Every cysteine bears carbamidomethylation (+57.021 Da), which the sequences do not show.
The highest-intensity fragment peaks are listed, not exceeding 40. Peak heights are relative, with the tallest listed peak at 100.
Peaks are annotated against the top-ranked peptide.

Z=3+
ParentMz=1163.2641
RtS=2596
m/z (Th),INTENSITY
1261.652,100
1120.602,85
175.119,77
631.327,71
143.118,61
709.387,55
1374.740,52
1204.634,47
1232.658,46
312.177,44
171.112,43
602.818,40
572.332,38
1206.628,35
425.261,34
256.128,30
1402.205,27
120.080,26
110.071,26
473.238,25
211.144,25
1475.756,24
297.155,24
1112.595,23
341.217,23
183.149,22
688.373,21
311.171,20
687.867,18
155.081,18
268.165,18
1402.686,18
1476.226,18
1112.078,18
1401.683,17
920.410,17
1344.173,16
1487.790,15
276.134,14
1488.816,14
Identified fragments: 110.071 is immonium H, 120.080 is immonium F, 143.118 is a2, 155.081 is internal GP, 171.112 is b2, 175.119 is y1, 183.149 is internal PL-CO, 211.144 is internal PL, 256.128 is internal TGP, 268.165 is internal GPL, 276.134 is internal FQ, 297.155 is internal PAQ, 311.171 is b4-H2O, 312.177 is y2, 425.261 is y3, 473.238 is internal PLFD, 572.332 is y4, 602.818 is y10^2+, 631.327 is y11^2+, 687.867 is y12^2+, 688.373 is y12^2+ iso1, 709.387 is y5, 1120.602 is y21^2+, 1204.634 is y10, 1206.628 is y23^2+, 1261.652 is y11, 1374.740 is y12
ID: AVTGPLFDFQGDPAQQGGTLILGPGNNIHFIHR - 0.90
PTMs: none
Chemical formula: C158H239N45O45
Calculated monoisotopic mass: 3486.7797 Da
Intensity explained: 80%
Backbone bonds with an ion: 11 of 32
Observed mass: 3486.770 Da
Residues the ladder does not order: A1-V2, T3-Q10, G11-D12, P13-I21, P24-I28

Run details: Taxon: Homo sapiens. The sample: run type: fraction series; strain: MHCC97H; material: cells; health: hepatocellular carcinoma; method: Q Exactive, data-dependent LC-MS/MS. The experiment used HCD for fragmentation.